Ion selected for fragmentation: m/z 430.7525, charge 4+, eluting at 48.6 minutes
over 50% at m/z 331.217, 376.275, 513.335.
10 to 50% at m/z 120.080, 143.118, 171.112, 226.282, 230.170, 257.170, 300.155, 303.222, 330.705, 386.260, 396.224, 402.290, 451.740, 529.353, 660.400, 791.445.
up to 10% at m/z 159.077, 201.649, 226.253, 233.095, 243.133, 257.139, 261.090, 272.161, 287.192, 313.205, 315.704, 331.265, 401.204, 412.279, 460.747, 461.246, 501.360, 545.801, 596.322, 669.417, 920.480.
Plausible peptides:
* (+229.16)-TVVTGIEMFHK(+229.16) | near certain
Modified residues: a TMT 6/10/11-plex tag on the N-terminus and a TMT 6/10/11-plex tag on K11; Chemical formula: C73[13C]8H132N16[15N]2O20S; Calculated monoisotopic mass: 1718.9795 Da; Mass error: +0.8 ppm; Share of listed intensity explained: 90%; Cleavages seen: 8 of 10; Source protein: Elongation factor Tu, mitochondrial (TUFM, P49411); Protein's organism: Homo sapiens; Precursor neutral mass: 1718.981 Da; Order not shown by the fragments: G5-I6
Fragment matches:
120.080	immonium F
143.118	internal GI-CO
159.077	internal TG
171.112	internal GI
230.170	tag ion
233.095	internal EM-CO
243.133	internal IE
257.170	y2^2
261.090	internal EM
272.161	internal TGI
300.155	internal GIE
303.222	a1
330.705	y3^2
331.217	b1
376.275	y1
396.224	y4^2
401.204	internal TGIE
402.290	a2
412.279	b2-H2O
451.740	y5-H2O^2
460.747	y5^2
461.246	y5^2+i
501.360	a3
513.335	y2
529.353	b3
545.801	y7^2
596.322	y8^2
660.400	y3
669.417	b5-H2O
791.445	y4
920.480	y5

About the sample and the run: The biological material was derived from Homo sapiens. Conditions of this sample: strain: SaOS-2; material: osteosarcoma cells; tmt mix: MST4 overexpression and empty vector control, three replicates each. Digestion protease: trypsin. The instrument in this experiment was Orbitrap Fusion; ions were fragmented by HCD.